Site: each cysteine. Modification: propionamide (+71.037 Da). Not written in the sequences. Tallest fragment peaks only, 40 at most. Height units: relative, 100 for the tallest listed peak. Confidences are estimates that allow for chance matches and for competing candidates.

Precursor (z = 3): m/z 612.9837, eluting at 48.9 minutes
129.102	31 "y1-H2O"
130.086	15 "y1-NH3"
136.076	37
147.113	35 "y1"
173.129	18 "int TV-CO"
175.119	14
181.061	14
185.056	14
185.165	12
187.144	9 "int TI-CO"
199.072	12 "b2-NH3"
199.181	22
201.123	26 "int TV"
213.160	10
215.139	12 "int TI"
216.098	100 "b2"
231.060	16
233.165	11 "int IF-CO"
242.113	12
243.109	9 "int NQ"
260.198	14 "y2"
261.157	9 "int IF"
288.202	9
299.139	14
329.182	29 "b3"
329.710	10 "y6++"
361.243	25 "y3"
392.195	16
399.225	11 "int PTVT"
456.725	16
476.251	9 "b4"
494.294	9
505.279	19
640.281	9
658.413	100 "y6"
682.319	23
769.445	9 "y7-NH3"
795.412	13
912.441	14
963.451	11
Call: SQIFSTASDNQPTVTIK [fairly confident, 90%]
Mass error: +1.5 ppm
Cleavages seen: 7 of 16
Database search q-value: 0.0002
Protein's organism: Bos taurus
Neutral mass: 1835.929 Da

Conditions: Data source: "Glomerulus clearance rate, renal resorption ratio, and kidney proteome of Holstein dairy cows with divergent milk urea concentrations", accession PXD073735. Material from Bos taurus was analysed. Conditions of this sample: strain: German Holstein; material: kidney cortex and medulla; medium: total mixed ration, 15% crude protein. The digesting enzyme was trypsin. These spectra were measured on Q Exactive HF.